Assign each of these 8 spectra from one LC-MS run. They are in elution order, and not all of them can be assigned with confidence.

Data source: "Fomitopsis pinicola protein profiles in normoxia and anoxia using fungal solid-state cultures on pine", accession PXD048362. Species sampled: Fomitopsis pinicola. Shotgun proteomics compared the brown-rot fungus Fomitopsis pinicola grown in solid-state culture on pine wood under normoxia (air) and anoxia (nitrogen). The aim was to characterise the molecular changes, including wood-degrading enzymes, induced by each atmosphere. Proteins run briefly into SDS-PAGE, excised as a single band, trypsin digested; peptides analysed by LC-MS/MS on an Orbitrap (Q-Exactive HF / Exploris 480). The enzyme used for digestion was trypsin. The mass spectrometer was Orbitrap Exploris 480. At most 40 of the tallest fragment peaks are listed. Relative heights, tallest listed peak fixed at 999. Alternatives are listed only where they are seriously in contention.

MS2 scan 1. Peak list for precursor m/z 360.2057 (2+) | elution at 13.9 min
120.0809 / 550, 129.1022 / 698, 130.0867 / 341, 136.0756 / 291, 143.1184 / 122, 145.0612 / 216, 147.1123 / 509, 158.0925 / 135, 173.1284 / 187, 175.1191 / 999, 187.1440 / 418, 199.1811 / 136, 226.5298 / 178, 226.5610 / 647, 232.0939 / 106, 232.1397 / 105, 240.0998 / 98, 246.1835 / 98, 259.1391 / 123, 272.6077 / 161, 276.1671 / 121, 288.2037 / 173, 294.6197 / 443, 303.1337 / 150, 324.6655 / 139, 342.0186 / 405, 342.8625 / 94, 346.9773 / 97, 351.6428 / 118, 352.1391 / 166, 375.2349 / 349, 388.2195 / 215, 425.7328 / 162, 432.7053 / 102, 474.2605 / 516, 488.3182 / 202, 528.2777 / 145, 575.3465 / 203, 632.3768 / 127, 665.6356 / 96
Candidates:
* SGSLVTR	fairly high, 95%
Bond coverage: 6 of 6
Peak annotations:
ion	m/z
b(2)	145.0612
y(1)-NH3	158.0925
y(1)	175.1191
b(3)	232.0939
y(2)-NH3	259.1391
y(2)	276.1671
y(3)	375.2349
y(4)	488.3182
y(5)	575.3465
y(6)	632.3768

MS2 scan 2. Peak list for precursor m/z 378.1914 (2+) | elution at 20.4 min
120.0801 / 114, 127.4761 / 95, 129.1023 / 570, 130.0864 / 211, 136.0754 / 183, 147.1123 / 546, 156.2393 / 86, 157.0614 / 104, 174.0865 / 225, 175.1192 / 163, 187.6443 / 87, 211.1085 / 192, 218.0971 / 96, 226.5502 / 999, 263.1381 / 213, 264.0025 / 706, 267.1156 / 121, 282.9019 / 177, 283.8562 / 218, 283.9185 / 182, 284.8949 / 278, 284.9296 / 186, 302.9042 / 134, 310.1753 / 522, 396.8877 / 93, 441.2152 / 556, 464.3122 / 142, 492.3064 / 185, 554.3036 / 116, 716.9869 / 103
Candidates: no confident match

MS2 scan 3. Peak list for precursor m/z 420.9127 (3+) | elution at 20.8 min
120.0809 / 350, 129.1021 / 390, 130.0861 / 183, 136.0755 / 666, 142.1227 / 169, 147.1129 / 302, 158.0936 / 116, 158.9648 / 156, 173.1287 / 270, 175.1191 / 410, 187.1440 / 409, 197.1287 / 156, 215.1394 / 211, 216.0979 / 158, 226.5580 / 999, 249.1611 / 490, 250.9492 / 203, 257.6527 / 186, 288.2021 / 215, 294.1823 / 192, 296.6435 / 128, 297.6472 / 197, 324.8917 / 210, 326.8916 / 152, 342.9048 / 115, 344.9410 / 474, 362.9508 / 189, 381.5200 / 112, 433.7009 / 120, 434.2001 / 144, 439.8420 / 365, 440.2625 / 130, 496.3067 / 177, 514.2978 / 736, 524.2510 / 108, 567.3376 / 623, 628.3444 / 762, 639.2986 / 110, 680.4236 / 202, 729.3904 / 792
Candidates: no peptide assigned

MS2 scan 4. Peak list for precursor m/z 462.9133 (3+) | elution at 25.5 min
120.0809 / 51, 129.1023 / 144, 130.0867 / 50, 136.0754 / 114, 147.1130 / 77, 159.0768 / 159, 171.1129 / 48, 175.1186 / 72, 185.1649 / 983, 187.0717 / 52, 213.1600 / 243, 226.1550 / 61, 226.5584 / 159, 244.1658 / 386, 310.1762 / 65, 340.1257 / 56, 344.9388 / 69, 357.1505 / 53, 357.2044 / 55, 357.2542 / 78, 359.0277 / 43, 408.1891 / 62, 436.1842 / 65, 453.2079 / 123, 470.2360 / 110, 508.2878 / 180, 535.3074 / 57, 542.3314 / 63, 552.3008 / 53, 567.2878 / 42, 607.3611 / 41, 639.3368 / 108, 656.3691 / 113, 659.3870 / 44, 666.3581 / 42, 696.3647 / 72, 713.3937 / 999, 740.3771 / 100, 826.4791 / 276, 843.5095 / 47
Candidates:
* ETSPEAIDKLQR	low, 60%
* GEEAEKLMAALPK	very low, 10%
* another sequence or form	very low, 30%
More than one sequence is compatible with the scan.
Peak annotations under the best match:
ion	m/z
y(1)	175.1186
y(9)^3	357.2044
y(9)^2	535.3074
y(5)	659.3870
y(7)-NH3	826.4791
y(7)	843.5095

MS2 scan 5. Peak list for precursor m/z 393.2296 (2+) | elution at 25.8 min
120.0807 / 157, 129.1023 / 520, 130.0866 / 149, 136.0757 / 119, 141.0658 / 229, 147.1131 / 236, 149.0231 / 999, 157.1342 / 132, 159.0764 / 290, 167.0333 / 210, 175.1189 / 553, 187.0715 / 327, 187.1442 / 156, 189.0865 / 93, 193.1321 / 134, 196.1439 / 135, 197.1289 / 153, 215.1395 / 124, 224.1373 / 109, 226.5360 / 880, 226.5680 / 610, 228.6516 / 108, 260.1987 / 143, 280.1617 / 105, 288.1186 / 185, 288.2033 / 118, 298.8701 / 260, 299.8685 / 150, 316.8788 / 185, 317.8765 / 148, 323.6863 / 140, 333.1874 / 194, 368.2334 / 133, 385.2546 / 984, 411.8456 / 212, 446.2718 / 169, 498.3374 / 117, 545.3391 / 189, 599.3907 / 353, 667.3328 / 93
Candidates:
* GETIPIR	medium, 80%
* another sequence or form	very low, 20%
Peak annotations:
ion	m/z
a(2)	159.0764
y(1)	175.1189
b(2)	187.0715
b(3)	288.1186
y(2)	288.2033
y(3)-NH3	368.2334
y(3)	385.2546
y(4)	498.3374
y(5)	599.3907

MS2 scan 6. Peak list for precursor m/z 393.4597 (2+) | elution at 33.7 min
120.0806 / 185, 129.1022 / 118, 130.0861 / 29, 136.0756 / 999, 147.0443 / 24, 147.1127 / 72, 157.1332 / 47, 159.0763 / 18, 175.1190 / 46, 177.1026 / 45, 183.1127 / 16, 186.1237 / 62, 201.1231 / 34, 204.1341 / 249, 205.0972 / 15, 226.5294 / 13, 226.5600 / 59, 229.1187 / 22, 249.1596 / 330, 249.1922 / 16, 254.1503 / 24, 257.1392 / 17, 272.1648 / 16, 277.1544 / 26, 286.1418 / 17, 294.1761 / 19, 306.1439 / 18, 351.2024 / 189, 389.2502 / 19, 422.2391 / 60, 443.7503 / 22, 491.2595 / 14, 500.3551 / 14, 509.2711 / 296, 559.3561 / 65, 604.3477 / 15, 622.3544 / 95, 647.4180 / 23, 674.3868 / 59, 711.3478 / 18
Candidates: not identified

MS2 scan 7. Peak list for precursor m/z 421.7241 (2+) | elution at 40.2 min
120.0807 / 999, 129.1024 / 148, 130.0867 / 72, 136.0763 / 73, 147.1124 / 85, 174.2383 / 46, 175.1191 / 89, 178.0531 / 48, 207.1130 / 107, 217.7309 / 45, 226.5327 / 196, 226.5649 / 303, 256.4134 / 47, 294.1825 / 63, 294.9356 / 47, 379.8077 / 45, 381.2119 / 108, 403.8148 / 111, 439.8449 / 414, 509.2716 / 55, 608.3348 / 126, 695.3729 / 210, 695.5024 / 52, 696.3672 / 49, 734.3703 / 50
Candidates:
* FSVQSFK	high, 98%
Bond coverage: 6 of 6
Peak annotations:
ion	m/z
immonium F	120.0807
y(1)-H2O	129.1024
y(1)-NH3	130.0867
y(1)	147.1124
a(2)	207.1130
y(2)	294.1825
y(3)	381.2119
y(4)	509.2716
y(5)	608.3348
y(6)	695.3729

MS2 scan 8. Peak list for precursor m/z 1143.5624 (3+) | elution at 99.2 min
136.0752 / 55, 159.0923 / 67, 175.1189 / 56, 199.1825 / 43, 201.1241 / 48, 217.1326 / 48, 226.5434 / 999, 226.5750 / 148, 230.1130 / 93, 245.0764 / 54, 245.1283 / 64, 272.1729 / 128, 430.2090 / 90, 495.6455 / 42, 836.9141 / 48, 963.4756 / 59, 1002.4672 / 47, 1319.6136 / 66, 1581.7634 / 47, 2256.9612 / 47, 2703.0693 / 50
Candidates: unidentified